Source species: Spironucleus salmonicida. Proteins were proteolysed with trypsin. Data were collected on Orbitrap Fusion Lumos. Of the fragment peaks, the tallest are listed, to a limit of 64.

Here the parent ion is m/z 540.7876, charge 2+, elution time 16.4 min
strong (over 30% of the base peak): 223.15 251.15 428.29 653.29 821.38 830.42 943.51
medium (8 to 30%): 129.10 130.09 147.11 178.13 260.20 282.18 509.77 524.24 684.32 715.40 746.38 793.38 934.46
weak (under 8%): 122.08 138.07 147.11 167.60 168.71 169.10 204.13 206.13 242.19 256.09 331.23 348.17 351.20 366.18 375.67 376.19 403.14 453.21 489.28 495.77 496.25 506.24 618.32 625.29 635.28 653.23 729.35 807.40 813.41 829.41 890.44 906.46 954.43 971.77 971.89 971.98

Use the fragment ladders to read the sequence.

The uncharged mass of the precursor at m/z 540.7876 (2+) is 1079.561 Da.

The y-ion series, read from the C-terminus, with a start of 19.018 (water plus a proton):
y1 147.11: +128.09 = K
y2 260.20: +113.09 = L/I
y3 331.23: +71.03 = A
y4 428.29: +97.06 = P
y 715.40: +287.11 = a gap that could be T + W
y 830.42: +115.02 = D
y 943.51: +113.09 = L/I
The last y ion falls 137.06 short of MH+, which corresponds to H

b-ion ladder, read starting at the N-terminus, from a single proton (1.007):
b2 251.15: +250.14 = a gap that could be H + L/I
b3 366.18: +115.03 = D
b4 453.21: +87.03 = S
b5 524.24: +71.03 = A
b6 653.29: +129.05 = E
b8 821.38: +168.09 = a gap that could be A + P
b9 934.46: +113.08 = L/I
From the end of the b ladder to the whole peptide (MH+, less water): 128.10 = K

HIDSAEPALK matches; calculated mass 1079.561 Da. The ladders do not distinguish L from I.

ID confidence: secure, 99%
Peak identities: y1-H2O = 129.10 | y1-NH3 = 130.09 | y1 = 147.11 | internal PA = 169.10 | a2 = 223.15 | y2-H2O = 242.19 | b2 = 251.15 | y2 = 260.20 | internal PAL = 282.18 | y3 = 331.23 | b3-H2O = 348.17 | b3 = 366.18 | b7++ = 375.67 | internal DSAE = 403.14 | y4 = 428.29 | b4 = 453.21 | a5 = 496.25 | b5-H2O = 506.24 | b5 = 524.24 | a6 = 625.29 | b6-H2O = 635.28 | b6 = 653.29 | y7 = 715.40 | a8 = 793.38 | b8 = 821.38 | y8 = 830.42 | a9 = 906.46 | b9 = 934.46 | y9 = 943.51